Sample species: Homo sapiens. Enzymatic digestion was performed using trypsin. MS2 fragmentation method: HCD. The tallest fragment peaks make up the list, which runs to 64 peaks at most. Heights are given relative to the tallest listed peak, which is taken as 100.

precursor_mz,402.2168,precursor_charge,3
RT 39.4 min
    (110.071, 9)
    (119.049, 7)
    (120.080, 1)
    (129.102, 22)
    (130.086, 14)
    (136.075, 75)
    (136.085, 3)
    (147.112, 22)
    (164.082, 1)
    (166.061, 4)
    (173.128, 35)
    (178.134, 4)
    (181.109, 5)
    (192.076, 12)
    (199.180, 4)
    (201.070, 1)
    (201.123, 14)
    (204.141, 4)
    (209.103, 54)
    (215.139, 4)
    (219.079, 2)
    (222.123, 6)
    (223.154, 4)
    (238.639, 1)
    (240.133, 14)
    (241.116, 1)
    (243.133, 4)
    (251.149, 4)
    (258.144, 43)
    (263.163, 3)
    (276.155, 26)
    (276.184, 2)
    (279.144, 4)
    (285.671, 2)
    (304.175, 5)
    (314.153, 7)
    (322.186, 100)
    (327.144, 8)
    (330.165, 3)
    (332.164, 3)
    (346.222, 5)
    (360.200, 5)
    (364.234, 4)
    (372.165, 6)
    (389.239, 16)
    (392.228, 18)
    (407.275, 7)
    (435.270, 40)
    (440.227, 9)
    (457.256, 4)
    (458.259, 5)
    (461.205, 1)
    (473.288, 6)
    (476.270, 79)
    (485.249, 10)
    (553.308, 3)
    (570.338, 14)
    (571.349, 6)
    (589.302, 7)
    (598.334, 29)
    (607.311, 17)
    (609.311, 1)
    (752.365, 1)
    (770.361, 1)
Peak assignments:
b3	322.19
y4	476.27
imm. Y	136.08
b2	209.10
y2-H2O	258.14
b4	435.27
int SL-CO	173.13
b5	598.33
y2	276.16
y1-H2O	129.10
y1	147.11
y5	607.31
y3	389.24
y1-NH3	130.09
int SL	201.12
a5	570.34
imm. H	110.07
y5-H2O	589.30
a4	407.28
int MSL-H2O	314.15
a2	181.11
y4-H2O	458.26
b3-H2O	304.18
int HI	251.15
int LE-CO	215.14
int LE	243.13
int HIL	364.23
int HI-CO	223.15
int SLE	330.17
int MSL	332.16
int MS	219.08
y4++	238.64
int MS-H2O	201.07
int MSLE	461.21
y6-H2O	752.37
Proposed sequence: AHILYMSLEK
Reliability: very high
Lower-ranked matches: nothing close
Modified residues: none | Chemical formula: C55H89N13O15S | Precursor mass error: -3.0 ppm | Protein match: SERTA domain-containing protein 4 (SERTAD4, Q9NUC0) | Location: 106-115 | Residues whose order the peaks leave open: A1-H2